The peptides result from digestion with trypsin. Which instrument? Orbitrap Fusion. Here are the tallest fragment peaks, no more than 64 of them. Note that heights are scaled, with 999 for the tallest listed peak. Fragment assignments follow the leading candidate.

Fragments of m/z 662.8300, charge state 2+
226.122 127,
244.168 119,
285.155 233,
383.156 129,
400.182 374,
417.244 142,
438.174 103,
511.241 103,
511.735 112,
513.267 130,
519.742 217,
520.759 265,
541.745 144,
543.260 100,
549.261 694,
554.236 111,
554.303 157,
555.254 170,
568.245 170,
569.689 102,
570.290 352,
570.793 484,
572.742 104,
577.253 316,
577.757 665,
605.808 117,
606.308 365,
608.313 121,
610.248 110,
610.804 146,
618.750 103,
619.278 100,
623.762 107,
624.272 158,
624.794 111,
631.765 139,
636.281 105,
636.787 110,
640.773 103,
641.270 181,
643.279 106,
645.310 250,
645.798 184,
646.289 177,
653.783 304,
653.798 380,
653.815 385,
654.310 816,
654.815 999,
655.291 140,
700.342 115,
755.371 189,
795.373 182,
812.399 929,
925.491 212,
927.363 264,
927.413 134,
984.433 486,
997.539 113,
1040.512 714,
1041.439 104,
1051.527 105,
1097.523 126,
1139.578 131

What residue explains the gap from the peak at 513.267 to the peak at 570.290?
With a residue mass of 57.021, glycine (G) matches the gap of 57.023.

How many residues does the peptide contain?
It has 13 residues.

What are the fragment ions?
y4 = 417.24, y5 = 554.30, y7 = 755.37, y8 = 812.40, y9 = 925.49, y10 = 1040.51, y10(2+) = 520.76, y11 = 1139.58, y12(2+) = 605.81, b3 = 285.16, b4 = 400.18, b5 = 513.27, b6 = 570.29, y8-NH3 = 795.37, b4-NH3 = 383.16

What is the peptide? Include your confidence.
NAVDIGSNHVNGK
Assignment confidence: 99%